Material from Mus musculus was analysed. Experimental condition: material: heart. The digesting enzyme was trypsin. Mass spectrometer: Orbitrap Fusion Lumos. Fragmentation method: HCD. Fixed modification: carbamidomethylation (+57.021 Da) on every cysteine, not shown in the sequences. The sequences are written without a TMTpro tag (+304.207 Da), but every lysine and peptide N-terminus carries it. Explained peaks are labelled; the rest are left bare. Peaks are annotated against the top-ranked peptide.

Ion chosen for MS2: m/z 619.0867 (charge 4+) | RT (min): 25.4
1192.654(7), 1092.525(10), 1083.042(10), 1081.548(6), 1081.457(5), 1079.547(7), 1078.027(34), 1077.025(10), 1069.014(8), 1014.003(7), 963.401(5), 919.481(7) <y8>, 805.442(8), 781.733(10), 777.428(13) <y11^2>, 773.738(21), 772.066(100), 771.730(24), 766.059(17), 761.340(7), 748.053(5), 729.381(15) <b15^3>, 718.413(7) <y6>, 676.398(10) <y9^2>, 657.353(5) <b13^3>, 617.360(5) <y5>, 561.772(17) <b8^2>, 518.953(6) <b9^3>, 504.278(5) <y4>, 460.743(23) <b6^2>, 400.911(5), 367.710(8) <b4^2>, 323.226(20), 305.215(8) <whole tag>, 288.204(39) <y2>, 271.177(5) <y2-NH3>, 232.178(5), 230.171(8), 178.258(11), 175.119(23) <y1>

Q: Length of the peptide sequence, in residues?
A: Number of residues: 17.

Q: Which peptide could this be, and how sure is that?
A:
  GRSEADSDKNSTISELR, probability 99%